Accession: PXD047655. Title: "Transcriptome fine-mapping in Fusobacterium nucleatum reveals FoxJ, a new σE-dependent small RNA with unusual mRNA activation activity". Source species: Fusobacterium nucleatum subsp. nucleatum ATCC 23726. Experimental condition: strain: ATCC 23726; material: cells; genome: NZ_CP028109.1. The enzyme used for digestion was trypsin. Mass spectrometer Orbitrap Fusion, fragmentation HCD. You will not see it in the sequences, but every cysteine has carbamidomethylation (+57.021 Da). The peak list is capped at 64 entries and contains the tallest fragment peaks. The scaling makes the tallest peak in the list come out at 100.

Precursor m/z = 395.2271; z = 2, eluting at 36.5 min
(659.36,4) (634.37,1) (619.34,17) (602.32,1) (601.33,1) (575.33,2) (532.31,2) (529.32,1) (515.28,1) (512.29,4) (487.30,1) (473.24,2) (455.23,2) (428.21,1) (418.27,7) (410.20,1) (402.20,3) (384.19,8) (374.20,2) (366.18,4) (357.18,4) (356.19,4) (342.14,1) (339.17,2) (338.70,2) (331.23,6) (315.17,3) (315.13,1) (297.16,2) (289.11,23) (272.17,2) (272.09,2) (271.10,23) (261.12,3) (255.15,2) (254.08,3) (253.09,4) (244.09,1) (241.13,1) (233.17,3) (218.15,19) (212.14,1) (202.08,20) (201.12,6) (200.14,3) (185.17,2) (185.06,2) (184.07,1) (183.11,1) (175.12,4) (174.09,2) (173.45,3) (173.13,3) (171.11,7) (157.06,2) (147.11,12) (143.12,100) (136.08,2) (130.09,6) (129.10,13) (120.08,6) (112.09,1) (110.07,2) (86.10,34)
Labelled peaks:
143.12,a2
86.10,immonium L/I
289.11,internal SNS
271.10,internal SNS-H2O
202.08,internal SN
218.15,y2
619.34,y6
129.10,y1-H2O
147.11,y1
171.11,b2
418.27,y4
130.09,y1-NH3
201.12,y2-NH3
331.23,y3
402.20,internal ISNS
200.14,y2-H2O
315.17,internal ISN
532.31,y5
174.09,internal SN-CO
297.16,internal ISN-H2O
515.28,y5-NH3
602.32,y6-NH3
184.07,internal SN-H2O
601.33,y6-H2O
Interpretation: GISNSLAK (prob. 0.99)
Modifications: none
Calculated monoisotopic mass: 788.4392 Da
Precursor mass error: +0.5 ppm
Intensity explained: 76%
Bonds covered: 6 of 7
Protein: Threonine--tRNA ligase (thrS, Q8RFS6)
Organism: Fusobacterium nucleatum
Observed mass: 788.440 Da
Residues the ladder does not order: G1-I2